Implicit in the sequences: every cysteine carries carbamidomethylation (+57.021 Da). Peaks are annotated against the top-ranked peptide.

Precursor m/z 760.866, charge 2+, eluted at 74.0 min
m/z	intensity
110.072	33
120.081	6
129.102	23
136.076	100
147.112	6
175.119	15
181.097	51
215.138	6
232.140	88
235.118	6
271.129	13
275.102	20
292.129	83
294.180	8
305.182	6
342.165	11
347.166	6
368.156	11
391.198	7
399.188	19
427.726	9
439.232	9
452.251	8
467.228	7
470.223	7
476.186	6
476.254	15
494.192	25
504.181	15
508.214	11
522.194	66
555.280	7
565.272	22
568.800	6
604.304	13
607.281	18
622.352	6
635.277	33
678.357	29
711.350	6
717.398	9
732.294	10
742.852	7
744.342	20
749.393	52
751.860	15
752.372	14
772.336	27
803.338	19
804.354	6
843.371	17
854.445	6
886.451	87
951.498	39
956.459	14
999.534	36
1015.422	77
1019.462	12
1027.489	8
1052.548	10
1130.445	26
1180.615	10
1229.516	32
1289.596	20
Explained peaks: 175.12 y1, 232.14 y2, 347.17 y3, 565.27 y5, 678.36 y6, 749.39 y7, 886.45 y8, 999.53 y9, 568.80 y10^2, 522.19 b5, 635.28 b6, 772.34 b7, 843.37 b8, 956.46 b9, 1027.49 b10, 1289.60 b12, 504.18 b5-H2O, 470.22 b9-NH3^2, 607.28 a6, 744.34 a7, 751.86 parent-H2O^2, 110.07 imm(H), 120.08 imm(F)
Hits:
1. (-17.03)-QEGSHLHALAFDGR (prob. 0.99)
Modified residues: cyclisation to pyroglutamate on the N-terminus
Theoretical neutral mass: 1519.7168 Da
Bonds covered: 10 of 13
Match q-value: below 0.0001
Order not shown by the fragments: Q1-S4

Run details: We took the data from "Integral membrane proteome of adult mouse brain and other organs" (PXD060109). The biological source of the sample is Mus musculus. Sample conditions: genotype: wild type; material: kidney; extract: integral membrane fraction (carbonate-extracted); time: adult. Protein digestion was performed with trypsin.